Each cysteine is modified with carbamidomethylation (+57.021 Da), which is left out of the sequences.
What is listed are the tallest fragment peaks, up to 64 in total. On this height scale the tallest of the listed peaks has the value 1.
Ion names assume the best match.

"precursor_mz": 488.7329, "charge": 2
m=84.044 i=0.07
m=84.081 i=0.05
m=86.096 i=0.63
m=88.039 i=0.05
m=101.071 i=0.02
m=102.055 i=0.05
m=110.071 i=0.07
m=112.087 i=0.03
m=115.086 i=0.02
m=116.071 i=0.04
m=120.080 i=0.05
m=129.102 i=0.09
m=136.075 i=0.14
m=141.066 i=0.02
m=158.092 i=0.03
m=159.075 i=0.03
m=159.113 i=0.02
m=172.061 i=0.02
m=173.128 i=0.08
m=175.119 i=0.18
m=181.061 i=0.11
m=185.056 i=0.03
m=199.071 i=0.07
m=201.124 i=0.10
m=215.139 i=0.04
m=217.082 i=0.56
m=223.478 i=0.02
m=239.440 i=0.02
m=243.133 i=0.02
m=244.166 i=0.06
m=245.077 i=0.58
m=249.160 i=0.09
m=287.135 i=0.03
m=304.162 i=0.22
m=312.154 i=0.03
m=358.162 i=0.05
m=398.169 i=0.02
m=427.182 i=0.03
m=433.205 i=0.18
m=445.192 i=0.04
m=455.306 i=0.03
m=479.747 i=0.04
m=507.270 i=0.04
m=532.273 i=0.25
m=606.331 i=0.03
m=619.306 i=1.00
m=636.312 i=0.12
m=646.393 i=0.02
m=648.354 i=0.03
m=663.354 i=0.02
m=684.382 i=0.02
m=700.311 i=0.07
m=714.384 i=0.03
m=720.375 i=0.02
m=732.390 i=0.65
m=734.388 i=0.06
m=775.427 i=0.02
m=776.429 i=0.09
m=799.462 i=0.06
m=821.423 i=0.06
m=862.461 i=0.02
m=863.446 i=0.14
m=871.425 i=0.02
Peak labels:
84.04 immonium E-H2O
86.10 immonium L/I
88.04 a1+
102.06 immonium E
112.09 immonium R-NH3
158.09 y1-NH3+
173.13 int. LS-CO
175.12 y1+
201.12 int. LS
215.14 int. EL-CO
217.08 a2+
243.13 int. EL
245.08 b2+
287.14 y2-NH3+
304.16 y2+
358.16 b3+
427.18 b4-H2O+
433.21 y3+
445.19 b4+
532.27 y4+
619.31 y5+
714.38 y6-H2O+
732.39 y6+
Possible identities:
* DELSVEER (0.99)
Mods: none
Elemental formula: C39H65N11O18
Calculated mass: 975.4509 Da
Share of listed intensity explained: 71%
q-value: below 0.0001

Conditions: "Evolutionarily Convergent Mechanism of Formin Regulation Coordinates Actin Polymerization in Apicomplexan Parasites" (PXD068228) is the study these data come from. Organism: Toxoplasma gondii ME49. Experimental condition: strain: ME49; extract: in-gel tryptic digest. Peptides were generated by digestion with trypsin. MS instrument: Orbitrap Eclipse.